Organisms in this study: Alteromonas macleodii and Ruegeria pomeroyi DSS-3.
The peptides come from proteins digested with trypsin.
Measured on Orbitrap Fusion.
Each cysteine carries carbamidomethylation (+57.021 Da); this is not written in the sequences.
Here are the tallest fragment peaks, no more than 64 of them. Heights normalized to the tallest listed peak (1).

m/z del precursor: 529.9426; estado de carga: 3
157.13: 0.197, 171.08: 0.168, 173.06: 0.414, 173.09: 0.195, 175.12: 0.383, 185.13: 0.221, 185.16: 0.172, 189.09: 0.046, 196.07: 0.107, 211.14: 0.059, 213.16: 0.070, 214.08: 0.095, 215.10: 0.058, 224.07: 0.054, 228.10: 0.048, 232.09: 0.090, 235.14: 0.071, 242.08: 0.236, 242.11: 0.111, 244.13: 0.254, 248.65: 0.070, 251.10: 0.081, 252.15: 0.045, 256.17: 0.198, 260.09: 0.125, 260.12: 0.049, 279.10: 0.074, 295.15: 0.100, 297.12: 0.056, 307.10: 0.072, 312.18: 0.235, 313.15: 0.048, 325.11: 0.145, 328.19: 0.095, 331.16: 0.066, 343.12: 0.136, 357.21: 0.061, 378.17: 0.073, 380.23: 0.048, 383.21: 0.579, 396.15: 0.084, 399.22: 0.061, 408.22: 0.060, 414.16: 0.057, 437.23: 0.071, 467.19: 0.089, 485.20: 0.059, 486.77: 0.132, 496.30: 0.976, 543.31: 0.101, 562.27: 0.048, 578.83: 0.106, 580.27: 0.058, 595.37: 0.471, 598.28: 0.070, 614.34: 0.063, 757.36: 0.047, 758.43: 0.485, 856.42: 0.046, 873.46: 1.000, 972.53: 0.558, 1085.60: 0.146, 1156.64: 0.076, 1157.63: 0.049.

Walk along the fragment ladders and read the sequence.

Since the precursor at m/z 529.9426 has charge 3+, its neutral mass is 1586.806 Da.

y series, read from the C-terminus, beginning at water plus a proton (19.018):
y1 175.12: +156.10 = R
y2 312.18: +137.06 = H
y3 383.21: +71.03 = A
y4 496.30: +113.09 = L/I
y5 595.37: +99.07 = V
y6 758.43: +163.06 = Y
y7 873.46: +115.03 = D
y8 972.53: +99.07 = V
y9 1085.60: +113.07 = L/I
y10 1156.64: +71.04 = A
Last y -> MH+ (whole peptide): 431.17 = an unread stretch

b ladder from the N-terminus, baseline proton = 1.007:
b2 173.06: +172.05 = maybe D + G; order not shown
b3 260.09: +87.03 = S

Joining the ladders at b 260.09 and y 1156.64: 172.09 = maybe A + T; order not shown

That gives {172.05}S{172.09}ALVDYVLAHR; these steps do not settle the rest. I and L are not distinguished.

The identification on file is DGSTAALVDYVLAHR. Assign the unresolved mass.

DG weighs 172.048, for the gap of 172.05.
TA weighs 172.085, for the gap of 172.09.
The peptide's calculated mass is 1586.805 Da.

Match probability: 0.99
What each peak is:
873.46  y7
496.30  y4
383.21  y3
972.53  y8
758.43  y6
595.37  y5
173.06  b2
175.12  y1
244.13  internal TAA
242.08  b3-H2O
312.18  y2
185.13  internal AL
256.17  internal AAL
157.13  internal AL-CO
173.09  internal TA
185.16  internal LV-CO
171.08  internal ST-H2O
1085.60  y9
343.12  b4-H2O
486.77  y8 2+
260.09  b3
242.11  internal STA-H2O
578.83  y10 2+
543.31  y9 2+
328.19  internal LVD
232.09  a3
251.10  internal DY-CO
1156.64  y10
279.10  internal DY
437.23  y7 2+
598.28  b7-H2O
248.65  y4 2+
213.16  internal LV
331.16  internal STAA
614.34  y11 2+
399.22  internal ALVD
357.21  internal TAAL
485.20  b6-H2O
215.10  internal VD
414.16  b5-H2O
260.12  internal STA
189.09  internal ST
856.42  y7-NH3